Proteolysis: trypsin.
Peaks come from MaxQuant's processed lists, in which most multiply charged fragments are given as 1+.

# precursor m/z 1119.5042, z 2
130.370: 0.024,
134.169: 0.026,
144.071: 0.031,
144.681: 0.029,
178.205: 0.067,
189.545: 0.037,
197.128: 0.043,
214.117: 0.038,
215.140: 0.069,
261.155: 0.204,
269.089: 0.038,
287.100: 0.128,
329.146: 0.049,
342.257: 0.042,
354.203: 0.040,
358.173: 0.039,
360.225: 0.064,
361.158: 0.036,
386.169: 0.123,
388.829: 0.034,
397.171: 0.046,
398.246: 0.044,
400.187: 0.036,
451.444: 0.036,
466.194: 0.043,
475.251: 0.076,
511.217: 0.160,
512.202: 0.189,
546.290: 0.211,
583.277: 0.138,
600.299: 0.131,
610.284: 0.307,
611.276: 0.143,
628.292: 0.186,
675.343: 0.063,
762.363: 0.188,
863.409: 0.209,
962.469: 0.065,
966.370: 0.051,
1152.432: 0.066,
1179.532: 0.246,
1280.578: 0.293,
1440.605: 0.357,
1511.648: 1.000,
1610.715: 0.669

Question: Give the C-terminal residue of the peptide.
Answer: Lysine, i.e. K.

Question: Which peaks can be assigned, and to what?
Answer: 261.16 y2 +NK, 360.23 y3 +V, 475.25 y4 +D, 546.29 y5 +A, 762.36 y7 +SE, 863.41 y8 +T, 962.47 y9 +V, 1179.53 y11 +GC(cam), 1280.58 y12 +T, 1440.61 y13 +C(cam), 1511.65 y14 +A, 1610.72 y15 +V, 628.29 b6, 397.17 b4-H2O, 511.22 b5-H2O, 512.20 b5-NH3, 610.28 b6-H2O, 215.14 a2, 600.30 a6, 214.12 internal NV, 287.10 internal GDN, 329.15 internal DNV, 386.17 internal GDNV

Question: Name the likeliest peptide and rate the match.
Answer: ELGDNVVAC(cam)TGC(cam)VTSEADVNK
Confidence: 0.99